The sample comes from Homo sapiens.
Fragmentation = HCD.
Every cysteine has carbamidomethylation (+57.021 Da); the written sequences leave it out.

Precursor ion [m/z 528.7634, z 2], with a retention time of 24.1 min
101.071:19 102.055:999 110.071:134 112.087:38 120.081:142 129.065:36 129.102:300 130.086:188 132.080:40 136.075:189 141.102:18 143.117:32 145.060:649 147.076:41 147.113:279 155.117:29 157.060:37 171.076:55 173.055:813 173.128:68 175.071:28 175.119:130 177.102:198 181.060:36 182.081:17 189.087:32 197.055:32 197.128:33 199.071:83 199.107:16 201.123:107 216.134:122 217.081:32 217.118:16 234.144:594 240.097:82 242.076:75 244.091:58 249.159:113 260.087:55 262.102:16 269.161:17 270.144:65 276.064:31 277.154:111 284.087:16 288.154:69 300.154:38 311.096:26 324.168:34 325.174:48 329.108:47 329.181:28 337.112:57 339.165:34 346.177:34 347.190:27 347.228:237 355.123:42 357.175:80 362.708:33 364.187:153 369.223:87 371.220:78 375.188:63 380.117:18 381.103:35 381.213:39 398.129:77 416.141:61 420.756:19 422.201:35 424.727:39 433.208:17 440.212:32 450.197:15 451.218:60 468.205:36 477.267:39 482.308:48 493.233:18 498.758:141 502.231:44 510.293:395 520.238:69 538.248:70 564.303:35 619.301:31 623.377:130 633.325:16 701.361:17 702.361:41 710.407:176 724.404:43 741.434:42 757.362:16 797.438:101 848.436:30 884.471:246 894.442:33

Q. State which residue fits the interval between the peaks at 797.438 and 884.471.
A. Observed difference: 87.033. Matching residue: serine (S). Residue mass: 87.032.

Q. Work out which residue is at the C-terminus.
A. It is lysine (K).

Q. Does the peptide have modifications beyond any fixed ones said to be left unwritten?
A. Affirmative: carbamylation on the N-terminus.

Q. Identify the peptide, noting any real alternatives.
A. [Carbamyl]-ESSSIYISK
Confidence: 0.99

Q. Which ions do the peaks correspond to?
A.
102.055,imm. E
129.102,y_1-H2O
130.086,y_1-NH3
136.075,imm. Y
145.060,a_1
147.076,internal SS-CO
147.113,y_1
157.060,internal SS-H2O
173.055,b_1
173.128,internal SI-CO
175.071,internal SS
201.123,internal SI
216.134,y_2-H2O
217.118,y_2-NH3
234.144,y_2
242.076,b_2-H2O
244.091,internal SSS-H2O
249.159,internal IY-CO
260.087,b_2
262.102,internal SSS
270.144,internal SSI-H2O
277.154,internal IY
288.154,internal SSI
329.108,b_3-H2O
346.177,internal SIY-H2O
347.190,y_6-NH3++
347.228,y_3
364.187,internal SIY
375.188,internal SSSI
416.141,b_4-H2O
451.218,internal SSIY
477.267,internal SIYI
510.293,y_4
623.377,y_5
710.407,y_6
797.438,y_7
884.471,y_8

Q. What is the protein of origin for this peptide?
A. UDP-glucose 6-dehydrogenase (UGDH, O60701), residues 347 to 355.

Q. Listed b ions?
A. b1 and b2.